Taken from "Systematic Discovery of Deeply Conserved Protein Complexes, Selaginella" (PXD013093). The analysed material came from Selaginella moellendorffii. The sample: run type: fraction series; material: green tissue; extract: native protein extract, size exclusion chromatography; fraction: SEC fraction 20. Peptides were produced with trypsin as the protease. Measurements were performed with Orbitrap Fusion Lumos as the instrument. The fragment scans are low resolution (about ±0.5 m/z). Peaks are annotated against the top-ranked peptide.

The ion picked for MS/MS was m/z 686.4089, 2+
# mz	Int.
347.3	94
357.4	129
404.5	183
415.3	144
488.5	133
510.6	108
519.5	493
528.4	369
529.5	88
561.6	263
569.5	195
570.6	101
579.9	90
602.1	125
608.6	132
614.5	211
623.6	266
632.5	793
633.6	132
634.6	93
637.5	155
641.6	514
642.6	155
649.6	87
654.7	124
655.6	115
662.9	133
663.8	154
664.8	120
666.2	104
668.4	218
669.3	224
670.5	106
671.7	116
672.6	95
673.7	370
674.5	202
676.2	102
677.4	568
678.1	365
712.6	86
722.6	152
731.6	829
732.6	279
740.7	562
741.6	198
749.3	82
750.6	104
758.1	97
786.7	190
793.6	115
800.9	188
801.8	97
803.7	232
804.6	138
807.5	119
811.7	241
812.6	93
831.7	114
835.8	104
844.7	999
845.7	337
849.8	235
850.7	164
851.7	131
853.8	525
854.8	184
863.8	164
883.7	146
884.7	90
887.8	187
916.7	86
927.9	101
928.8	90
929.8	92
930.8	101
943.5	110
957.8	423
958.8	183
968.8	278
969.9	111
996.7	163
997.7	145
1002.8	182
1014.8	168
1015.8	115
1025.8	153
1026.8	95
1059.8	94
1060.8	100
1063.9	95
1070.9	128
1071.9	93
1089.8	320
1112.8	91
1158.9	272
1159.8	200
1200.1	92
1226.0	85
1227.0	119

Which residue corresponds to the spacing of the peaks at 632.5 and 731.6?
The residue matching the gap of 99.1 is valine (V), residue mass 99.1.

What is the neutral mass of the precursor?
Evaluating 2 × (m/z − 1.00728) gives 1370.803 Da.

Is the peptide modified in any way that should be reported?
No modification to report.

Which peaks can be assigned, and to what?
347.3 y3, 404.5 y4, 519.5 y5, 632.5 y6, 731.6 y7, 844.7 y8, 957.8 y9, 1070.9 y10, 415.3 b4, 528.4 b5, 641.6 b6, 740.7 b7, 853.8 b8, 968.8 b9, 1025.8 b10, 1112.8 b11, 1226.0 b12, 614.5 y6-H2O, 510.6 b5-H2O, 623.6 b6-H2O, 677.4 precursor-H2O++, 529.5 b5 isotope, 633.6 y6 isotope, 642.6 b6 isotope, 732.6 y7 isotope, 741.6 b7 isotope, 845.7 y8 isotope, 854.8 b8 isotope, 958.8 y9 isotope, 969.9 b9 isotope, 1026.8 b10 isotope, 1071.9 y10 isotope

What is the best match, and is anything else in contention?
ATEILLVIDGSLK [0.99]

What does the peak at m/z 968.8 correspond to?
Ion: b9. m/z: 968.8. Corresponds to the first 9 residues (ATEILLVID), charge 1+.

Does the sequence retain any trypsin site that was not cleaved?
There are none.

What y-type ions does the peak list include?
y3, y4, y5, y6, y7, y8, y9 and y10.

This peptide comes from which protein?
Germin-like protein (SELMODRAFT_228450, D8S187), residues 153 to 165; the same sequence is also encoded elsewhere (other genes: 1).